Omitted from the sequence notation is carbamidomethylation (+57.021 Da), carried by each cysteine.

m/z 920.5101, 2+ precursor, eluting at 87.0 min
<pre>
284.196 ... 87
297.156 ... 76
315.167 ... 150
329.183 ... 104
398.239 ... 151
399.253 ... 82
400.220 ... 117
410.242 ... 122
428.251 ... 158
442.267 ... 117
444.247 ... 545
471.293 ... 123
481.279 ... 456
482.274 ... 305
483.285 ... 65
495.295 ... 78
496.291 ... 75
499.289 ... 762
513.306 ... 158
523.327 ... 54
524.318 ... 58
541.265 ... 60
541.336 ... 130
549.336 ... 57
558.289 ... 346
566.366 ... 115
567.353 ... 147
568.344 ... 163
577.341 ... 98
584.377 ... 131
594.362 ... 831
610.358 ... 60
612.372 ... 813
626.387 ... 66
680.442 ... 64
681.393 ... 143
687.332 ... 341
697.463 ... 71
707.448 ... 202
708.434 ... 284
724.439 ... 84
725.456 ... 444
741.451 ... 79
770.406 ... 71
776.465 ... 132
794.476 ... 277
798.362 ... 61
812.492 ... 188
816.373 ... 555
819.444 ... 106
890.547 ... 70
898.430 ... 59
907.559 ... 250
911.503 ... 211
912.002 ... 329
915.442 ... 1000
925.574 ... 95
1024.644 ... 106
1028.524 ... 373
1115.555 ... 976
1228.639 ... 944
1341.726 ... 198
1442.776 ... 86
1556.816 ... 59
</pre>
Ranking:
  AIVNTIISIVEENPEAK - 99%
Monoisotopic mass: 1838.9989 Da
Share of listed intensity explained: 82%
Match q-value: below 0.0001
Observed mass: 1839.006 Da
Residues whose order the peaks leave open: A1-V3, P14-K17
Fragment ions: 284.20 = b3 | 297.16 = internal VNT-H2O | 315.17 = internal VNT | 329.18 = y3-H2O | 398.24 = b4 | 428.25 = internal IVNT | 442.27 = internal NTII | 444.25 = y4 | 471.29 = a5 | 481.28 = b5-H2O | 499.29 = b5 | 541.27 = y5-NH3 | 558.29 = y5 | 584.38 = a6 | 594.36 = b6-H2O | 612.37 = b6 | 687.33 = y6 | 697.46 = a7 | 707.45 = b7-H2O | 708.43 = b7-NH3 | 725.46 = b7 | 770.41 = y14-NH3^2 | 794.48 = b8-H2O | 798.36 = y7-H2O | 812.49 = b8 | 816.37 = y7 | 819.44 = y15-H2O^2 | 907.56 = b9-H2O | 911.50 = p-H2O^2 | 912.00 = p-NH3^2 | 915.44 = y8 | 925.57 = b9 | 1024.64 = b10 | 1028.52 = y9 | 1115.56 = y10 | 1228.64 = y11 | 1341.73 = y12 | 1442.78 = y13 | 1556.82 = y14

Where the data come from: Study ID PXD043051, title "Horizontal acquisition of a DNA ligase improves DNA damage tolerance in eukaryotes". The material is from Adineta vaga. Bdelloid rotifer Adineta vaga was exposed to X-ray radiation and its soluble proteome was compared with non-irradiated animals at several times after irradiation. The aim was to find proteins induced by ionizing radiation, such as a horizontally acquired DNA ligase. Conditions of this sample: material: whole animal soluble protein extract. The proteins had been digested by trypsin. Spectra from timsTOF Pro.